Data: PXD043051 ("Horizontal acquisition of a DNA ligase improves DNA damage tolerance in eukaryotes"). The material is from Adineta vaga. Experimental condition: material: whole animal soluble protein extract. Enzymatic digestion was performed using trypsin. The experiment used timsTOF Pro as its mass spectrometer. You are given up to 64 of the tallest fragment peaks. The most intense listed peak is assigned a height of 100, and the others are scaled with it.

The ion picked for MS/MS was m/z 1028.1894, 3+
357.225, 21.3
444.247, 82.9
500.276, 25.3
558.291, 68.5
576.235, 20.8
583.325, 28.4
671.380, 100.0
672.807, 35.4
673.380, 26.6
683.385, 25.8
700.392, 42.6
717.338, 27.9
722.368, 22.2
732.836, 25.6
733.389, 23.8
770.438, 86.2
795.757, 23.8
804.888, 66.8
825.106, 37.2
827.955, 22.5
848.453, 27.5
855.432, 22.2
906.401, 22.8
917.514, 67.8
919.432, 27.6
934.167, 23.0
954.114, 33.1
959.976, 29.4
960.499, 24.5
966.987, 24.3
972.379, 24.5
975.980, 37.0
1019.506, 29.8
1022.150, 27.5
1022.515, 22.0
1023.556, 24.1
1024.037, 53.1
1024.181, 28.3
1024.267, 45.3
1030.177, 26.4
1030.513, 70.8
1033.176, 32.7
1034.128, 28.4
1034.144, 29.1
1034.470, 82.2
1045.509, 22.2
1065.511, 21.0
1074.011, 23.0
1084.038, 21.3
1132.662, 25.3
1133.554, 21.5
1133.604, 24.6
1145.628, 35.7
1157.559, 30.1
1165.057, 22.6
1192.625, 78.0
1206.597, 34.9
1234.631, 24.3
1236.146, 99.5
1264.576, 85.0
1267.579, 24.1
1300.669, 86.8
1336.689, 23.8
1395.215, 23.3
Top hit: DKIDLFIDC(+57.02)PIYDLDLSQFVLNPAEK selected as M+1 (weak, 60%); alternatively DKIDLFIDC(+57.02)PIYDLDLSQ(+0.98)FVLNPAEK (very weak, 25%)
Neutral mass: 3081.546 Da (M+1 peak)
Peak assignments, assuming the first:
357.225, 21.3 <unknown>
444.247, 82.9 <y4>
500.276, 25.3 <unknown>
558.291, 68.5 <y5>
576.235, 20.8 <unknown>
583.325, 28.4 <unknown>
671.380, 100.0 <y6>
672.807, 35.4 <unknown>
673.380, 26.6 <unknown>
683.385, 25.8 <unknown>
700.392, 42.6 <unknown>
717.338, 27.9 <unknown>
722.368, 22.2 <unknown>
732.836, 25.6 <unknown>
733.389, 23.8 <unknown>
770.438, 86.2 <y7>
795.757, 23.8 <unknown>
804.888, 66.8 <b13(2+)>
825.106, 37.2 <unknown>
827.955, 22.5 <unknown>
848.453, 27.5 <unknown>
855.432, 22.2 <unknown>
906.401, 22.8 <unknown>
917.514, 67.8 <y8>
919.432, 27.6 <unknown>
934.167, 23.0 <unknown>
954.114, 33.1 <unknown>
959.976, 29.4 <unknown>
960.499, 24.5 <b8>
966.987, 24.3 <unknown>
972.379, 24.5 <unknown>
975.980, 37.0 <unknown>
1019.506, 29.8 <unknown>
1022.150, 27.5 <unknown>
1022.515, 22.0 <unknown>
1023.556, 24.1 <unknown>
1024.037, 53.1 <unknown>
1024.181, 28.3 <unknown>
1024.267, 45.3 <unknown>
1030.177, 26.4 <unknown>
1030.513, 70.8 <unknown>
1033.176, 32.7 <unknown>
1034.128, 28.4 <unknown>
1034.144, 29.1 <unknown>
1034.470, 82.2 <unknown>
1045.509, 22.2 <unknown>
1065.511, 21.0 <unknown>
1074.011, 23.0 <unknown>
1084.038, 21.3 <unknown>
1132.662, 25.3 <unknown>
1133.554, 21.5 <unknown>
1133.604, 24.6 <unknown>
1145.628, 35.7 <unknown>
1157.559, 30.1 <unknown>
1165.057, 22.6 <unknown>
1192.625, 78.0 <unknown>
1206.597, 34.9 <unknown>
1234.631, 24.3 <unknown>
1236.146, 99.5 <unknown>
1264.576, 85.0 <unknown>
1267.579, 24.1 <unknown>
1300.669, 86.8 <unknown>
1336.689, 23.8 <unknown>
1395.215, 23.3 <unknown>